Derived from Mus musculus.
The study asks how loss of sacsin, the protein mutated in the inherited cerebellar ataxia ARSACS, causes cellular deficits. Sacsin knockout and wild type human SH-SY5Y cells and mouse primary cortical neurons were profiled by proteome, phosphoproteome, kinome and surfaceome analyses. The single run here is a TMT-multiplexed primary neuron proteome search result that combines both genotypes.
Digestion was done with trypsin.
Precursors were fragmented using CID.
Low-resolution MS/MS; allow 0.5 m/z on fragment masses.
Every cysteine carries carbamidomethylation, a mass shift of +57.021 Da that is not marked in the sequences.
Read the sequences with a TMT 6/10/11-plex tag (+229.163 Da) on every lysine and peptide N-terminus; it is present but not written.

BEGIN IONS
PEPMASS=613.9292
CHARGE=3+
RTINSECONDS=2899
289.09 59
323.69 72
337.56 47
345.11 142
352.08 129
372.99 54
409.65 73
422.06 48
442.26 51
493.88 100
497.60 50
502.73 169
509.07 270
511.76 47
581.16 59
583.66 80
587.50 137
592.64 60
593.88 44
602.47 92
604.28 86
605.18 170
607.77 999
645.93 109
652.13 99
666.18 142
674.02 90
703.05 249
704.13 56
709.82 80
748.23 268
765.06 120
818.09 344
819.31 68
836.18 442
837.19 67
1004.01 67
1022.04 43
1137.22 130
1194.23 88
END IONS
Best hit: DPYCAWDGHSCSR
Certainty: confident
PTMs: only the fixed ones
Elemental formula: C74[13C]4H111N22[15N]O25S2
Protein: Semaphorin-3C (Sema3c, Q62181)
Precursor neutral mass: 1838.766 Da
Matched peaks: 323.69 -> y5^2 | 345.11 -> b1 | 352.08 -> y6^2 | 409.65 -> y7^2 | 422.06 -> y3 | 442.26 -> b2 | 502.73 -> y8^2 or b6-18^2 | 509.07 -> y4 | 511.76 -> b6^2 | 605.18 -> b3 | 607.77 -> precursor-18^3 | 645.93 -> y5 | 666.18 -> b9^2 | 703.05 -> y6 | 704.13 -> y6+i | 709.82 -> b10^2 | 748.23 -> y12^2 | 765.06 -> b4 | 818.09 -> y7 | 836.18 -> b5 | 837.19 -> b5+i | 1137.22 -> b7 | 1194.23 -> b8